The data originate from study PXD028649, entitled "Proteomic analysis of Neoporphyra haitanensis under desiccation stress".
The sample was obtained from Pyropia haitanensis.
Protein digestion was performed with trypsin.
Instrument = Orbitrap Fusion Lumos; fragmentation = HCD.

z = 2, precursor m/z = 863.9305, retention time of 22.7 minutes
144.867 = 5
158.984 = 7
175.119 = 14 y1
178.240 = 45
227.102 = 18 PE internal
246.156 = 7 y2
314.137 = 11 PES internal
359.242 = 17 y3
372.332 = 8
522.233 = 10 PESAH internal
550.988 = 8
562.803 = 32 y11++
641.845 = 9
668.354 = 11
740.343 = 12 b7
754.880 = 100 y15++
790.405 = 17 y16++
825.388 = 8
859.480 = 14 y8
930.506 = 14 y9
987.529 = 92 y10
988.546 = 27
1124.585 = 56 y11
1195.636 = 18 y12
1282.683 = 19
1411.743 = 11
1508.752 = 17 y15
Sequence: FAPESAHGANTGLDIAR (near certain, 99%)
Mods: none | Calculated monoisotopic mass: 1725.8434 Da | Explained intensity: 74% | Cleavages seen: 10 of 16 | Protein: Cytosolic ascorbate peroxidase (APX, B3VT95)